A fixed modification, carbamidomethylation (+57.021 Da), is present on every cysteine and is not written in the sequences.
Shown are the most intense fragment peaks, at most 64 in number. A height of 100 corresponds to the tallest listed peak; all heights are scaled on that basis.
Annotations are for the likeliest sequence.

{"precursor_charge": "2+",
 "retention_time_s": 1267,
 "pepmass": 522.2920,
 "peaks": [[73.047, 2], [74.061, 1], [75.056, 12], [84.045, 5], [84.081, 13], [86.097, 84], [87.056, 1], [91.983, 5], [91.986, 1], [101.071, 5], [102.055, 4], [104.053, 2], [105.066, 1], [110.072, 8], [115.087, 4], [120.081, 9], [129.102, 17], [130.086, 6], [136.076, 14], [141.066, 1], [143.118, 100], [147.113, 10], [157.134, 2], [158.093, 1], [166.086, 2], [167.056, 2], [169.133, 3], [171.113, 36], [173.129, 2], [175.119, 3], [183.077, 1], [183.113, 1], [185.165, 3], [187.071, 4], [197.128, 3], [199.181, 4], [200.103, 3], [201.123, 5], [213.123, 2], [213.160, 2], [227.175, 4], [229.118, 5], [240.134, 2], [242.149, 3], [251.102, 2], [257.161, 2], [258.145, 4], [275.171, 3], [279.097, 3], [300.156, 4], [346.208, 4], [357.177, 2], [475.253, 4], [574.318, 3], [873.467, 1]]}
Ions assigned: y1 +K (147.113); y2 +Q (275.171); y3 +A (346.208); y4 +E (475.253); y5 +V (574.318); y8 +ADI (873.467); b2 +GI (171.113); b3 +A (242.149); b4 +D (357.177); y1-H2O (129.102); y1-NH3 (130.086); y2-H2O (257.161); y2-NH3 (258.145); a2 (143.118); internal-IV-CO (185.165); internal-AD (187.071); internal-AQ (200.103); internal-DI-CO (201.123); internal-IV (213.160); internal-DI (229.118); internal-IAD (300.156); imm. E-H2O (84.045); imm. K-NH3 (84.081); imm. L/I (86.097); imm. Q (101.071); imm. E (102.055)
Top hit: GIADIVEAQK
Confidence: almost certain
Not ruled out: none close
Chemical formula: C45H78N12O16; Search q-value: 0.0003; Protein's organism: Vibrio anguillarum; Neutral mass: 1042.569 Da; Stretches of unproven order: G1-I2

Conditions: Organism of origin: Vibrio anguillarum. The digest was prepared with trypsin. Acquired on Q Exactive with HCD.